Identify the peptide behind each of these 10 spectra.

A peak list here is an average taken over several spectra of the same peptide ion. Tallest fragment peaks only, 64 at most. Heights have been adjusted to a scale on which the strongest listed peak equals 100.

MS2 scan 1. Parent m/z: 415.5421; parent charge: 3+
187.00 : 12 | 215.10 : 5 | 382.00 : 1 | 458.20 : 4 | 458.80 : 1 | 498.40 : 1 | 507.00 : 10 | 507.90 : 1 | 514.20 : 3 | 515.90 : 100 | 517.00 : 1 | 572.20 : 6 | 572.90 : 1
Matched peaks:
458.20	y8++
515.90	y9++ +D
572.20	y10++ +L
215.10	b2 +TL
507.00	y9-H2O++
187.00	a2
Peptide call: TLDSNSLTHEK - 0.90
Elemental formula: C51H85N15O21
Protein: Probable proteasome subunit alpha type-3 (SPAC13C5.01c, Q09682)

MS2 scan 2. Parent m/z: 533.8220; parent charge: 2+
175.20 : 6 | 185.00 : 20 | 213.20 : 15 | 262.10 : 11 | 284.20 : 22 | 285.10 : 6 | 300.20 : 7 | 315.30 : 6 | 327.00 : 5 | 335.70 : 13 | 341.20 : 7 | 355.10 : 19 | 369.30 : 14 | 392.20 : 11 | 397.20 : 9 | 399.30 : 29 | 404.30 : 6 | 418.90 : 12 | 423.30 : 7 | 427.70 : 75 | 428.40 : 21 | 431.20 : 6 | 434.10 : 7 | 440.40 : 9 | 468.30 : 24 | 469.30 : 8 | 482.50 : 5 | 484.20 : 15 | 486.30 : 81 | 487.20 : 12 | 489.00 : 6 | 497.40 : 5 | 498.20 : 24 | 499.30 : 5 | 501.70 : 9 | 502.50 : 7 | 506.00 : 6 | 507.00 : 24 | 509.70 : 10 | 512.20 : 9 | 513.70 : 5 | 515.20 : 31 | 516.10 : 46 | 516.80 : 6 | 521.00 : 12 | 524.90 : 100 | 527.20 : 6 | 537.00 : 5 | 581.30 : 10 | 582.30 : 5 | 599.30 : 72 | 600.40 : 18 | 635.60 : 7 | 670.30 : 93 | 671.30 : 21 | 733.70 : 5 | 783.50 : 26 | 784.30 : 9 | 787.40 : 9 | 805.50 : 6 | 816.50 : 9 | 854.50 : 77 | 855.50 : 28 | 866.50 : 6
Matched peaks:
175.20	y1 +R
262.10	y2 +S
399.30	y3 +H
486.30	y4 +S
599.30	y5 +L
300.20	y5++
670.30	y6 +A
335.70	y6++
783.50	y7 +L
392.20	y7++
854.50	y8 +A
427.70	y8++
213.20	b2 +VI
284.20	b3 +A
397.20	b4 +L
468.30	b5 +A
805.50	b8 +LSH
787.40	b8-H2O
369.30	a4
581.30	y5-H2O or b6
524.90	prec-H2O++
469.30	b5 isotope
487.20	y4 isotope
600.40	y5 isotope
671.30	y6 isotope
855.50	y8 isotope
Peptide call: VIALALSHSR - 0.99
Elemental formula: C47H83N15O13
Protein: Acetyl-CoA carboxylase (cut6, P78820)

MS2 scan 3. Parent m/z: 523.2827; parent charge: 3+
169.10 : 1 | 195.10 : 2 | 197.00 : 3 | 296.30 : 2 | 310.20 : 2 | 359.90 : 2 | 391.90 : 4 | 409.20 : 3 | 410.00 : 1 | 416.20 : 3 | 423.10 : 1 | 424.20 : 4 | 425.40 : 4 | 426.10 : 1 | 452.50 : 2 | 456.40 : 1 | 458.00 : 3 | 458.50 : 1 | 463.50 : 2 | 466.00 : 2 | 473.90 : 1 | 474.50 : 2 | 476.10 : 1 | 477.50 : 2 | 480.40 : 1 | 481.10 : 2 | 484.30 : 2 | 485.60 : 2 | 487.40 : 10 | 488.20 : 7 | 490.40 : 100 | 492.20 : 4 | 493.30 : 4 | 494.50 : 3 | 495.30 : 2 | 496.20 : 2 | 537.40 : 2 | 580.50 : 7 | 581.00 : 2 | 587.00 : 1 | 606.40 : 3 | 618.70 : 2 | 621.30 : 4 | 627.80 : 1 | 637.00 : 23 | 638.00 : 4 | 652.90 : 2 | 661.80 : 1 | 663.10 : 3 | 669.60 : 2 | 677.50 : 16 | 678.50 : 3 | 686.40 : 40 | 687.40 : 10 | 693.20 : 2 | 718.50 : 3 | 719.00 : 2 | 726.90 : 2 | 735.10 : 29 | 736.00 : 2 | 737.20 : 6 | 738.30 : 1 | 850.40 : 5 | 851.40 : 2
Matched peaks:
606.40	y5
737.20	y6 +M
850.40	y7 +L
580.50	y10++ +DGH
637.00	y11++ +I
686.40	y12++ +V
735.10	y13++ +P
490.40	y13+++
197.00	b2 +VP
409.20	b4 +VI
718.50	b7 +DGH
359.90	b7++
416.20	b8++ +L
677.50	y12-H2O++
738.30	y6 isotope
851.40	y7 isotope
Peptide call: VPVIDGHLMC[+57.0215]ISVK - 0.99
Elemental formula: C69H118N18O19S2
Protein: Aspartate-semialdehyde dehydrogenase (hom2, P78780)

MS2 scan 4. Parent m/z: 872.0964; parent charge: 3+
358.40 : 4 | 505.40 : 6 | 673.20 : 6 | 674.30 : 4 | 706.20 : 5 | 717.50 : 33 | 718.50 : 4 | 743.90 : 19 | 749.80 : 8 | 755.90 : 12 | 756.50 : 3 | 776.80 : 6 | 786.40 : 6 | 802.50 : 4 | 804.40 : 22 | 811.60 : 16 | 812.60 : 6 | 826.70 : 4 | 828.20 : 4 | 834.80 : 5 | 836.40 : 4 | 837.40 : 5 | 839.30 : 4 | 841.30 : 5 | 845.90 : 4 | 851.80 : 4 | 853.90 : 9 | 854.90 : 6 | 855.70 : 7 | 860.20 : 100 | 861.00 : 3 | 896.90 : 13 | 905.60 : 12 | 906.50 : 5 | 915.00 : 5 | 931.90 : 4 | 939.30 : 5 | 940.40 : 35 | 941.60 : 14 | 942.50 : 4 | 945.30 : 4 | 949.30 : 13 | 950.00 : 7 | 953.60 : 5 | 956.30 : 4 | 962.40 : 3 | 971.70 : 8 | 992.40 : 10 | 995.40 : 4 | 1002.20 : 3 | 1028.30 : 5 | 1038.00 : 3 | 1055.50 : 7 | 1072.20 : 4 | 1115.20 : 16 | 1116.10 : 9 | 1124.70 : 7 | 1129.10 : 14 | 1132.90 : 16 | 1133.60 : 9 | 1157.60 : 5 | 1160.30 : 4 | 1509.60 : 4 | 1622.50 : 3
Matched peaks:
358.40	y4
505.40	y5 +F
717.50	y7 +PD
804.40	y8 +S
905.60	y9 +T
992.40	y10 +S
915.00	y17++
971.70	y18++ +L
1028.30	y19++ +I
1132.90	y21++ +PL
1509.60	b13
855.70	b15++ +LS
949.30	b17++ +TS
1129.10	b20++ +PDF
1157.60	b21++ +G
896.90	b16-H2O++
940.40	b17-H2O++
718.50	y7 isotope
906.50	y9 isotope
Peptide call: SYVPLILNEM[+15.9949]DAFLSTSPDFGPGK - 0.90
Elemental formula: C119H180N26O38S
Protein: Lanosterol 14-alpha demethylase erg11 (erg11, Q09736)

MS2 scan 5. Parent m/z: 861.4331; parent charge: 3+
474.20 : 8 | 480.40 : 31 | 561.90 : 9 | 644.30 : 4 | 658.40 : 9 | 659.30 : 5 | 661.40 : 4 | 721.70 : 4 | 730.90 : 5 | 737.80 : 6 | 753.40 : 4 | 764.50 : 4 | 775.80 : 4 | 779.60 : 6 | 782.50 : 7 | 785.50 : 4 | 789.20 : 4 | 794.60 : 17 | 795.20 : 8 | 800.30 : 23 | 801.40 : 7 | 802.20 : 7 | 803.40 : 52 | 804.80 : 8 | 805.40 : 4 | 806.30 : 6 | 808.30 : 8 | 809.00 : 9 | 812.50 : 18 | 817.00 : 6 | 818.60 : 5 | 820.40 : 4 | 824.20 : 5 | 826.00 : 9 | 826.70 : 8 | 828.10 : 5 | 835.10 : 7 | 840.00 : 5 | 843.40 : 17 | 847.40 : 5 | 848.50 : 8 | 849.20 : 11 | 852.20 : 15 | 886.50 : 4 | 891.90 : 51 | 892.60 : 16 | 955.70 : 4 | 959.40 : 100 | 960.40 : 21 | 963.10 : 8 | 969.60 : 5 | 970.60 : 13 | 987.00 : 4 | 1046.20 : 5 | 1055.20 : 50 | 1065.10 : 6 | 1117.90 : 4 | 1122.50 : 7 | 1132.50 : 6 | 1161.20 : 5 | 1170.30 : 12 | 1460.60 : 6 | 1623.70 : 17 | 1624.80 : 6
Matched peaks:
658.40	y6
805.40	y7 +F
959.40	y9 +PG
480.40	y9++
1122.50	y10 +Y
561.90	y10++
843.40	y15++
891.90	y16++ +P
1055.20	y19++ +PTQ
474.20	b5
800.30	b8 +PTQ
1460.60	b14
730.90	b14++
1623.70	b15 +Y
812.50	b15++
963.10	b18++ +PGF
1065.10	b20++ +GM[+15.9949]
1170.30	b22++ +PL
803.40	b15-H2O++
644.30	a7
801.40	b8 isotope
960.40	y9 isotope
1624.80	b15 isotope
Peptide call: VSSSLPTQPGYEITYPGFGM[+15.9949]PLPK - 0.90
Elemental formula: C119H180N26O36S
Protein: Protein psi1 (psi1, Q09912)

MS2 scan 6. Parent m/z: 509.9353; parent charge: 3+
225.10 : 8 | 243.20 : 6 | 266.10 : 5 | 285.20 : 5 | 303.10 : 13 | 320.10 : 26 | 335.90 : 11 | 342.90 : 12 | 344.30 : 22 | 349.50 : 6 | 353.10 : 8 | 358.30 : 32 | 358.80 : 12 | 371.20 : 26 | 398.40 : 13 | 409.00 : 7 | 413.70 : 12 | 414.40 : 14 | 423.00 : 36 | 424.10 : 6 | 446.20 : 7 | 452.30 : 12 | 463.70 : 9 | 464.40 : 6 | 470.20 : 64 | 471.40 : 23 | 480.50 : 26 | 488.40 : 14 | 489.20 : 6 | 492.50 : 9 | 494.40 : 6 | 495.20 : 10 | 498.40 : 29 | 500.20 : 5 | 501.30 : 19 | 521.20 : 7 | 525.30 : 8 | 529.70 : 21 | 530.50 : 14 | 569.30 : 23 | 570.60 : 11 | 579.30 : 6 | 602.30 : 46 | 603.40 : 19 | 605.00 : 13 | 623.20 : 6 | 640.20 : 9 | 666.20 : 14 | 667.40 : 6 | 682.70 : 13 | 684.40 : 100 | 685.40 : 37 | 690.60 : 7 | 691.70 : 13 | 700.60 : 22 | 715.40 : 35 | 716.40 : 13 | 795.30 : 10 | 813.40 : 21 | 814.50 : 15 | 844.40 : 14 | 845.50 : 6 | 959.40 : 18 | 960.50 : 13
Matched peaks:
371.20	y3 +SHK
470.20	y4 +V
569.30	y5 +V
285.20	y5++
684.40	y6 +D
342.90	y6++
813.40	y7 +E
463.70	y8++ +L
605.00	y11++ +PAN
320.10	b2 +YR
488.40	b4 +PA
602.30	b5 +N
715.40	b6 +L
358.30	b6++
844.40	b7 +E
423.00	b7++
959.40	b8 +D
480.50	b8++
529.70	b9++ +V
579.30	b10++ +V
452.30	y4-H2O
303.10	b2-NH3
413.70	b7-H2O++
471.40	y4 isotope
603.40	b5 isotope
685.40	y6 isotope
716.40	b6 isotope
845.50	b7 isotope
960.50	b8 isotope
Peptide call: YRPANLEDVVSHK - 0.99
Elemental formula: C67H106N20O21
Protein: Replication factor C subunit 3 (rfc3, O14003)

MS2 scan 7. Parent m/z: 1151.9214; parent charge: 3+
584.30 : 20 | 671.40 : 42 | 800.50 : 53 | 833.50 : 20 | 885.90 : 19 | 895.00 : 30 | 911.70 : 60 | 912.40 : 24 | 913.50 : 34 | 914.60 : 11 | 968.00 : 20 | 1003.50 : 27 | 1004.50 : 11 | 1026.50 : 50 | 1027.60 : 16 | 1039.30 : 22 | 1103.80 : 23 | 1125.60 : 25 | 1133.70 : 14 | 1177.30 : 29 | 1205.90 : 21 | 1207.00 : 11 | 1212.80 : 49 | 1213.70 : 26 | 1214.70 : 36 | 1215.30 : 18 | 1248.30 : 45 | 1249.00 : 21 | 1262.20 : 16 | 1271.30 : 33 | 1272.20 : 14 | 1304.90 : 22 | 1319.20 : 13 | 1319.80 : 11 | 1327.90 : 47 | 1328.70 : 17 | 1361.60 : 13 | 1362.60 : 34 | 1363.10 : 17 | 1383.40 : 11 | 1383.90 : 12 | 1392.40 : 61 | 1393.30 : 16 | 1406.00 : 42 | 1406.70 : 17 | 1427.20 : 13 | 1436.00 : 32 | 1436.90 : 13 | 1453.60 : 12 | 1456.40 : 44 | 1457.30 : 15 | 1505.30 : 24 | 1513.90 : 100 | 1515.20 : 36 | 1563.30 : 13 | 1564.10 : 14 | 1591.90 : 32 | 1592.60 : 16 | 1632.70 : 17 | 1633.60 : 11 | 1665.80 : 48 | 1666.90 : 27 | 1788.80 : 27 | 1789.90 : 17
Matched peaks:
584.30	y5
671.40	y6 +S
800.50	y7 +E
913.50	y8 +I
1026.50	y9 +L
1125.60	y10 +V
1453.60	y13 +TNL
1665.80	y15 +PD
833.50	y15++
911.70	y16++ +R
968.00	y17++ +L
1003.50	y18++ +A
1039.30	y19++ +A
1103.80	y20++ +E
1177.30	y21++ +F
1212.80	y22++ +A
1248.30	y23++ +A
1304.90	y24++ +L
1362.60	y25++ +D
1406.00	y26++ +S
1456.40	y27++ +T
1513.90	y28++ +D
1563.30	y29++ +V
1632.70	b16
1788.80	b17 +R
895.00	b17++
1214.70	b23++
1271.30	b24++ +L
1327.90	b25++ +I
1392.40	b26++ +E
1436.00	b27++ +S
1591.90	b30++ +PTN
885.90	b17-H2O++
1262.20	b24-H2O++
1383.40	b26-H2O++
914.60	y8 isotope
1027.60	y9 isotope
1633.60	b16 isotope
1666.90	y15 isotope
1789.90	b17 isotope
Peptide call: VDNVDTSDLAAFEAALRPDTNLVLIESPTNPR - 0.99
Elemental formula: C149H241N41O53
Protein: Cystathionine beta-lyase (str3, O94350)

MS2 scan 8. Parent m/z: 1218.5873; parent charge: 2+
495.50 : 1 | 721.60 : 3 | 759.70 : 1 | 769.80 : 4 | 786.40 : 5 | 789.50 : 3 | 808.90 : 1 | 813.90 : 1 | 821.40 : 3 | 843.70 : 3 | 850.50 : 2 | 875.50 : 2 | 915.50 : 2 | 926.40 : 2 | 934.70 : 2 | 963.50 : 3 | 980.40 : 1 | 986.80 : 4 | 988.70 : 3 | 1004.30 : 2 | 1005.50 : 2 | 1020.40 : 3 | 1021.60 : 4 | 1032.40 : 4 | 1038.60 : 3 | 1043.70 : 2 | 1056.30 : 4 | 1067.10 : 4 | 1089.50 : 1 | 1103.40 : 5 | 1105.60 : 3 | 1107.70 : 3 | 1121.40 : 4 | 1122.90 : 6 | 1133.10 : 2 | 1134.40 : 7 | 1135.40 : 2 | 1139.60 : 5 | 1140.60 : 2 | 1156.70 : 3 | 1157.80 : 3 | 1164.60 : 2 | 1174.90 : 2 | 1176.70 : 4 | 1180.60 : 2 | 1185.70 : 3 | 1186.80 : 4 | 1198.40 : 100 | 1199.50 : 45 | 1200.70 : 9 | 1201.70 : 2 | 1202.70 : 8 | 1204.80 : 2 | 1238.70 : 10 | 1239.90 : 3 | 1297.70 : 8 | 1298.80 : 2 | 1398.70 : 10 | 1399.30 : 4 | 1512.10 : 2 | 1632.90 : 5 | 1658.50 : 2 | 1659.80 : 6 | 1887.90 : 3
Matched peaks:
786.40	y6
1198.40	y10
1297.70	y11 +V
1398.70	y12 +T
1887.90	y16
1038.60	b9
1139.60	b10 +T
1238.70	b11 +V
1180.60	y10-H2O
1020.40	b9-H2O
1021.60	b9-NH3
1632.90	b15-H2O
1140.60	b10 isotope
1199.50	y10 isotope
1298.80	y11 isotope
Peptide call: VASQYTQM[+15.9949]ITVPDTVYESIM[+15.9949]K - 0.90
Elemental formula: C106H170N24O37S2
Protein: Vigilin 1 (vgl1, O59810)

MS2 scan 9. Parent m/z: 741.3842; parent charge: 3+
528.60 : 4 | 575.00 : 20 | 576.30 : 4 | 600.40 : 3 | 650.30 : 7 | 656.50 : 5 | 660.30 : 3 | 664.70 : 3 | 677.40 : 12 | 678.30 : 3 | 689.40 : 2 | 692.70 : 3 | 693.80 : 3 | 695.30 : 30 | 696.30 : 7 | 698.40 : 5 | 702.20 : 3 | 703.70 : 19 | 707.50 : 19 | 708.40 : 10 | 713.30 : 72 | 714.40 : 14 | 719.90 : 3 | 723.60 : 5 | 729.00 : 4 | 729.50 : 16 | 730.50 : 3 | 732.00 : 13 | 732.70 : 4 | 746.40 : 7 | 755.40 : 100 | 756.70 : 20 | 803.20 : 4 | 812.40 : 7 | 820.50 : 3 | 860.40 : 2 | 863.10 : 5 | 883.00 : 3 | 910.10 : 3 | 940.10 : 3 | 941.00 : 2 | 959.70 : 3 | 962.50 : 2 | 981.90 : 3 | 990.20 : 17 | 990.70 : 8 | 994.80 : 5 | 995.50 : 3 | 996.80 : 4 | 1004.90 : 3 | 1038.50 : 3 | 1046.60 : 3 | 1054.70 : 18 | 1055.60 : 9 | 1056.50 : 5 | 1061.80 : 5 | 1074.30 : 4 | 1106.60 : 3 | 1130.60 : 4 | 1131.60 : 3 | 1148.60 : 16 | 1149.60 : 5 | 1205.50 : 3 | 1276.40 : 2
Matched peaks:
650.30	y6
707.50	y7 +G
820.50	y8 +I
1148.60	y12
575.00	y12++
656.50	y13++ +Y
755.40	y15++ +PT
713.30	b6
689.40	y7-H2O
695.30	b6-H2O
696.30	b6-H2O isotope
708.40	y7 isotope
714.40	b6 isotope
1149.60	y12 isotope
Peptide call: YAYTTIPTYPSGSIGFVVASK - 0.90
Elemental formula: C105H156N22O31
Protein: Spermidine synthase (SPBC12C2.07c, Q09741)

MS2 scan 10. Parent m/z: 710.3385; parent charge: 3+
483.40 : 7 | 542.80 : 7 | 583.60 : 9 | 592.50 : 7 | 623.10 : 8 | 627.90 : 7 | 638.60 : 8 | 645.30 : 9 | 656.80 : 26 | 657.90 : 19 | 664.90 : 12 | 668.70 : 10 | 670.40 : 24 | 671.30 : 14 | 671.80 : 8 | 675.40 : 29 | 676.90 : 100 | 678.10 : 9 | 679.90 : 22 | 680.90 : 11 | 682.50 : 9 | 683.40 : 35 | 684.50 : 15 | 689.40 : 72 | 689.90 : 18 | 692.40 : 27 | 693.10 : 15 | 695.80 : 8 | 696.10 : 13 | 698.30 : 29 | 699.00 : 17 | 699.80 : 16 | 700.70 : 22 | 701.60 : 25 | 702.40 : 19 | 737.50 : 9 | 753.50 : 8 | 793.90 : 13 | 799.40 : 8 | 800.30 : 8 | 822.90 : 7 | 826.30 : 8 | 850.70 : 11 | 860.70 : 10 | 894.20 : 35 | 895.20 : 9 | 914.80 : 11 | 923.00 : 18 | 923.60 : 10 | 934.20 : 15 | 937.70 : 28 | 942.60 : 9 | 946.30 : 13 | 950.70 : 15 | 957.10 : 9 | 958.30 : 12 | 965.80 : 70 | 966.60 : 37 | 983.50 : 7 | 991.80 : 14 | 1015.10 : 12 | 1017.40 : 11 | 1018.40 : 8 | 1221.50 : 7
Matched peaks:
737.50	y12++
850.70	y14++ +LI
894.20	y15++ +S
937.70	y16++ +S
676.90	y18+++ +PG
965.80	b10
483.40	b10++
592.50	b12++ +FA
942.60	b17++
638.60	b7-H2O
Peptide call: TPGSSLIDHGFAM[+15.9949]EFNYVK - 0.99
Elemental formula: C96H141N23O30S
Protein: Putative alpha,alpha-trehalose-phosphate synthase [UDP-forming] 100 kDa subunit (SPAC22F8.05, Q9UUI7)

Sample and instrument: Species of origin: Schizosaccharomyces pombe. Fragmentation mode: CID. Expect fragment mass errors of up to 0.5 m/z.